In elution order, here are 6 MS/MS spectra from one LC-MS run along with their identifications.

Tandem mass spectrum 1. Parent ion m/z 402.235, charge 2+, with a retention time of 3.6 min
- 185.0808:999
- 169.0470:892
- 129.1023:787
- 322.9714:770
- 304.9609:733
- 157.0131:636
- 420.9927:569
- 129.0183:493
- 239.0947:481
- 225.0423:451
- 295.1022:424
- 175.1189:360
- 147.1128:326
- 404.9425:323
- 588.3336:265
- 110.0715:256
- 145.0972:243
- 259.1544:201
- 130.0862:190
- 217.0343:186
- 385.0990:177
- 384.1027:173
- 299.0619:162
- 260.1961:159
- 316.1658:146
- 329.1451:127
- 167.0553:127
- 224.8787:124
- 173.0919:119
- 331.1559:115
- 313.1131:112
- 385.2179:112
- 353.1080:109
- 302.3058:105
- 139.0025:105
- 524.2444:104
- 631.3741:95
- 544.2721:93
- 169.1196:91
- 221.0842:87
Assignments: y1 +K 147.1128 | y2 +I 260.1961 | y5 +DNV 588.3336 | b3 +SKD 331.1559 | b5 +NV 544.2721 | y1-H2O 129.1023 | y1-NH3 130.0862
Rank 1: SKDNVIK (prob. 0.90)
Elemental formula: C34H62N10O12
Explained intensity: 16%

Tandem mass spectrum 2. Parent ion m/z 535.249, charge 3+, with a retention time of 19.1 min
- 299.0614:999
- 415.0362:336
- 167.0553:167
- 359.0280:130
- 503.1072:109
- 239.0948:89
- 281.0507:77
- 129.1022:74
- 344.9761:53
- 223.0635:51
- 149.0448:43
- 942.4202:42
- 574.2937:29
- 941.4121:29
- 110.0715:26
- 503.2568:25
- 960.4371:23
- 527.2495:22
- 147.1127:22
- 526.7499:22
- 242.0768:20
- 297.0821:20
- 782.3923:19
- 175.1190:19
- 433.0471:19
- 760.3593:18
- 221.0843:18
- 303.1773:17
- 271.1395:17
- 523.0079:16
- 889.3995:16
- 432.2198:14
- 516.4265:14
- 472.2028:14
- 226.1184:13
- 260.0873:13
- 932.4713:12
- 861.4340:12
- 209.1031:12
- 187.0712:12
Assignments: y1 +R 175.1190 | y2 +Q 303.1773 | y3 +E 432.2198 | y4 +A 503.2568 | y5 +A 574.2937 | y7 +GE 760.3593 | y8 +E 889.3995 | y9 +A 960.4371 | b3 +GSD 260.0873 | y9-H2O 942.4202 | b3-H2O 242.0768
Rank 1: GSDAANKAEGEAAEQR (prob. 0.90)
Elemental formula: C62H102N22O28
Explained intensity: 9%

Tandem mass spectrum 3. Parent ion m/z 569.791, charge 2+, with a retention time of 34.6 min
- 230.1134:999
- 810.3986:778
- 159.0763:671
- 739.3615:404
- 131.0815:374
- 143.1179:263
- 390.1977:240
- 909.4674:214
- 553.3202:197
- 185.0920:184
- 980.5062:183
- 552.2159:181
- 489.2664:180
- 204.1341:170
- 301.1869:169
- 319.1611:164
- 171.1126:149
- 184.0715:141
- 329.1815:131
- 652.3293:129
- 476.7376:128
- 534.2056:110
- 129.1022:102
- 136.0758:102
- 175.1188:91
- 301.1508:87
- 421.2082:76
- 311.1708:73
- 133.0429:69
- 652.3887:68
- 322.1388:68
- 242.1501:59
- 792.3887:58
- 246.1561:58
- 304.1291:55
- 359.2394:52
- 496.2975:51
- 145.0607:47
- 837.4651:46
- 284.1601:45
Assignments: y2 +GK 204.1341 | y3 +D 319.1611 | y4 +A 390.1977 | y5 +V 489.2664 | y6 +Y 652.3293 | y7 +S 739.3615 | y8 +A 810.3986 | y9 +V 909.4674 | y10 +A 980.5062 | b2 +SA 159.0763 | b3 +A 230.1134 | b4 +V 329.1815 | y1-H2O 129.1022 | y3-H2O 301.1508 | y8-H2O 792.3887 | b4-H2O 311.1708 | a2 131.0815 | a4 301.1869 | int(AV-CO) 143.1179 | int(AV) 171.1126 | int(AAV) 242.1501 | int(ASY-H2O) 304.1291 | int(ASY) 322.1388 | int(VASY) 421.2082 | Imm-Y 136.0758
Rank 1: SAAVASYVADGK (prob. 0.99)
Elemental formula: C49H79N13O18
Explained intensity: 80%

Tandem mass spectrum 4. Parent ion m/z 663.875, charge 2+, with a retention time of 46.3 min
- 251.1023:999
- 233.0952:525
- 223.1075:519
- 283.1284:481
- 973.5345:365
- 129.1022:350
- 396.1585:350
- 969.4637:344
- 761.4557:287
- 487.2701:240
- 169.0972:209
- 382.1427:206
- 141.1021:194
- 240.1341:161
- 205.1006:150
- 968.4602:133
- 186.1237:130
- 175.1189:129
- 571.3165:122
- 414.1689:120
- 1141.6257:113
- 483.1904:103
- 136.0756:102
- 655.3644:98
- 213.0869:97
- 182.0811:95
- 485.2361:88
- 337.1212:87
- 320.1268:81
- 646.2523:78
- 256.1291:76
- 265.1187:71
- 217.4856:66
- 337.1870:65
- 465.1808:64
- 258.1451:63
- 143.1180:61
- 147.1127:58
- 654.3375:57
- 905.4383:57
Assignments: y1 +K 147.1127 | y7 761.4557 | y9 +PD 973.5345 | y9++ 487.2701 | y11 +PA 1141.6257 | y11++ 571.3165 | b2 +GK 186.1237 | y1-H2O 129.1022 | y3-NH3 258.1451 | b2-NH3 169.0972 | b4-NH3 337.1870 | prec-NH3++ 655.3644 | Imm-Y 136.0756
Rank 1: GKPAPDPYLLGAK (prob. 0.90)
Elemental formula: C62H99N15O17
Explained intensity: 29%

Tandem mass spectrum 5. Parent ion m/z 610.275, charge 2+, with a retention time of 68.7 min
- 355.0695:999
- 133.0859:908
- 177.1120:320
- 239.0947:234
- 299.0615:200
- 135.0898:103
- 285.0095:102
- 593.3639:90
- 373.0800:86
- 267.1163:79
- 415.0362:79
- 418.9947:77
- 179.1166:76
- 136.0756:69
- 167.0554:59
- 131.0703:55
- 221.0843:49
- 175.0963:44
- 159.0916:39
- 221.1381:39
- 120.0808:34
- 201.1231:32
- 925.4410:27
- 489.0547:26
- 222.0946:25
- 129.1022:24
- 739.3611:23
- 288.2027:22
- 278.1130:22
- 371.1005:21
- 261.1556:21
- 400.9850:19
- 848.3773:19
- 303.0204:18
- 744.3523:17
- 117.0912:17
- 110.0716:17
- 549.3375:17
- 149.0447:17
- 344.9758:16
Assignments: y2 +NK 261.1556 | y6 739.3611 | y7 +W 925.4410 | y1-H2O 129.1022 | a2 267.1163 | Imm-Y 136.0756 | Imm-W 159.0916
Rank 1: MYWYDTVNK (prob. 0.90)
Elemental formula: C57H78N12O16S
Explained intensity: 7%

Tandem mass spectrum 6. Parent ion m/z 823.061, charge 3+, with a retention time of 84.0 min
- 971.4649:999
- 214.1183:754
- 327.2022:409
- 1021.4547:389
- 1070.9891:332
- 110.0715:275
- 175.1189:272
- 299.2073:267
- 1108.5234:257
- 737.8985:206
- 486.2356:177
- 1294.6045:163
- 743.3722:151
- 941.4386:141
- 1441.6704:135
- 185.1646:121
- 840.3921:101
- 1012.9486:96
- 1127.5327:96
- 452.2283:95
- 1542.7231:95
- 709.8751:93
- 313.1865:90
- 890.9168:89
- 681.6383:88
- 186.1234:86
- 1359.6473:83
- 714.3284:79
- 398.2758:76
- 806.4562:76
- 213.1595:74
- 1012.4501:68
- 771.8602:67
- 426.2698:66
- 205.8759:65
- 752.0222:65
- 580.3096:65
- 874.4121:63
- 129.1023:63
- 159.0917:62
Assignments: y1 +R 175.1189 | y4 +LYE 580.3096 | y5 +Y 743.3722 | y6 +M 874.4121 | y7 +P 971.4649 | y7++ 486.2356 | y8 +H 1108.5234 | y9 +W 1294.6045 | y10 +F 1441.6704 | y11 +T 1542.7231 | y11++ 771.8602 | y12++ +H 840.3921 | y13++ +T 890.9168 | y14++ +T 941.4386 | y15++ +C[+57.0215] 1021.4547 | y16++ +V 1070.9891 | y17++ +I 1127.5327 | y17+++ 752.0222 | b3 +GGV 214.1183 | b4 +I 327.2022 | b5 +V 426.2698 | b12 1359.6473 | y15-H2O++ 1012.4501 | y15-NH3++ 1012.9486 | a3 186.1234 | a4 299.2073 | a5 398.2758 | int(VI-CO) 185.1646 | int(VI) 213.1595 | Imm-H 110.0715 | Imm-W 159.0917
Rank 1: GGVIVC[+57.0215]TTHTFWHPMYLYER (prob. 0.99)
Elemental formula: C114H163N29O29S2
Explained intensity: 88%

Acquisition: The sample material stems from Phaffia rhodozyma. Sample conditions: strain: CBS 6938; material: cells; time: 12 h culture; extract: K-ε-GG ubiquitin remnant peptide enrichment. The digest was prepared with trypsin. Fragment spectra were generated by HCD and measured on Q Exactive HF-X.